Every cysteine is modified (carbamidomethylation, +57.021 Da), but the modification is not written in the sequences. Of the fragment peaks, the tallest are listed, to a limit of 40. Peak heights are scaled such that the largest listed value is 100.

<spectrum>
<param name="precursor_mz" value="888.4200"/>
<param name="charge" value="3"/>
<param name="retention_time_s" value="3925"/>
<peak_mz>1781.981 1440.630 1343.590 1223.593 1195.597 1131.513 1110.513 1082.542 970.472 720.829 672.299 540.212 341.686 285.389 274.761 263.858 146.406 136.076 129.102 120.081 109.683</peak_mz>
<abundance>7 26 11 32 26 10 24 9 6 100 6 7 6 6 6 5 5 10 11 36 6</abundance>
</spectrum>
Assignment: FENDRTISFIPPDGEFELMSYR
Confidence in the match: weak, 60%
Observed mass: 2662.238 Da
Peak labels: [(720.829, "y12^2"), (120.081, "imm. F"), (1223.593, "b10"), (1440.630, "y12"), (1110.513, "b9"), (1343.590, "y11"), (136.076, "imm. Y"), (1131.513, "y9"), (672.299, "y11^2")]

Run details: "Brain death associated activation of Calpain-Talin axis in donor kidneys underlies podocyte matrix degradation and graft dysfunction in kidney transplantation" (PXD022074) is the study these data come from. Sample organism: Homo sapiens. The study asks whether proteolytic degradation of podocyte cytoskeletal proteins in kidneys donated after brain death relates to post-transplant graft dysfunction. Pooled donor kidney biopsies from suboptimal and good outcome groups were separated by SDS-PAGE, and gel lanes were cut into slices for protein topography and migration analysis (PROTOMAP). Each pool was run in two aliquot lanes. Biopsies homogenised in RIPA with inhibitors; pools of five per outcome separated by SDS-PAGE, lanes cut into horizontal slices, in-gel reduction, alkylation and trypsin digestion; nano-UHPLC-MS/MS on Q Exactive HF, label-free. Experimental condition: run type: fraction series; material: kidney cortex biopsy, pooled; fraction: gel slice 14. Proteolysis: trypsin. Source instrument: Q Exactive HF.